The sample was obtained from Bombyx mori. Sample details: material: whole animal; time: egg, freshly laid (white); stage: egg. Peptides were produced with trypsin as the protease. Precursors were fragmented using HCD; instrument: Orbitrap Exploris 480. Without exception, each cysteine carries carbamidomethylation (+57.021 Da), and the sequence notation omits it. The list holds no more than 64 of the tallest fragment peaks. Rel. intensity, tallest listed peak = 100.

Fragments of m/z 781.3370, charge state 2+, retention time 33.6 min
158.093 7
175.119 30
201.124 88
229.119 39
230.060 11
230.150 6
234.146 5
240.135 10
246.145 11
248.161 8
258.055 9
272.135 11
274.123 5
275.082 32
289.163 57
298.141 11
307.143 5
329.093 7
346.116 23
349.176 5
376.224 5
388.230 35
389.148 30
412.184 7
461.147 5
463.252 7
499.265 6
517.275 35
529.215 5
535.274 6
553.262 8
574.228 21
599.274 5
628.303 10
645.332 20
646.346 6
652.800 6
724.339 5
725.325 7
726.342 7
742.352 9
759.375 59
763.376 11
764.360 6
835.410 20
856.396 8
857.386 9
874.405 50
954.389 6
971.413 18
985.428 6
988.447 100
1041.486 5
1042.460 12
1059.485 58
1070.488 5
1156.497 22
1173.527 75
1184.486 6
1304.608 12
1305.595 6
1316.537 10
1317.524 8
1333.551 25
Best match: DLCNANDNQEVNR, secure
PTMs: only the fixed ones | Formula: C59H96N22O26S | Calculated monoisotopic mass: 1560.6587 Da | Precursor mass error: +0.5 ppm | Matched intensity: 77% | Protein's organism: Bombyx mori | Precursor neutral mass: 1560.659 Da
Interpreted peaks:
- y1-NH3, 158.093
- y1, 175.119
- a2, 201.124
- b2, 229.119
- y2-NH3, 272.135
- LC internal, 274.123
- CN internal, 275.082
- y2, 289.163
- CNA internal, 346.116
- y3, 388.230
- b3, 389.148
- y4-H2O, 499.265
- y4, 517.275
- b5, 574.228
- y5-NH3, 628.303
- y5, 645.332
- y6-NH3, 742.352
- y6, 759.375
- y7-H2O, 856.396
- y7, 874.405
- y8-NH3, 971.413
- y8, 988.447
- y9-NH3, 1042.460
- y9, 1059.485
- y10-NH3, 1156.497
- y10, 1173.527
- y11-NH3, 1316.537
- y11, 1333.551